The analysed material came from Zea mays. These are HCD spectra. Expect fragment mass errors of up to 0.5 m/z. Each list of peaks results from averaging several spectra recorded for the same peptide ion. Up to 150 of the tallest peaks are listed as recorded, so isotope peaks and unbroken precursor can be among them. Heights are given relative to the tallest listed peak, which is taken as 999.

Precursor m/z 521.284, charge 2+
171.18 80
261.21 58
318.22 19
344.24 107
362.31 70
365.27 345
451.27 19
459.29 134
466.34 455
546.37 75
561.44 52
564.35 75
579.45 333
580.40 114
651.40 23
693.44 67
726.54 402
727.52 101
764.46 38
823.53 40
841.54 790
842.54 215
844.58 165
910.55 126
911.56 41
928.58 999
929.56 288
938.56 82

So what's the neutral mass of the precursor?
Using (m/z − 1.00728) × 2, the mass is 1040.553 Da.

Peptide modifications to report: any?
The answer is no.

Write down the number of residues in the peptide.
9 residues long.

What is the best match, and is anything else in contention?
LSDFLTFAK
Conf.: very high, 99%

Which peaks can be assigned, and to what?
365.27 -> y3, 466.34 -> y4, 579.45 -> y5, 726.54 -> y6, 841.54 -> y7, 928.58 -> y8, 561.44 -> y5-H2O, 823.53 -> y7-H2O, 910.55 -> y8-H2O, 580.40 -> y5 isotope, 727.52 -> y6 isotope, 842.54 -> y7 isotope, 929.56 -> y8 isotope

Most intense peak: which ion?
Ion y8 is the peak at m/z 928.58: the last 8 residues (SDFLTFAK), charge 1+.

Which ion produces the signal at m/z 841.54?
Identity of m/z 841.54: y7 - the last 7 residues (DFLTFAK), charge 1+.

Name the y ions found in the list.
y3, y4, y5, y6, y7 and y8.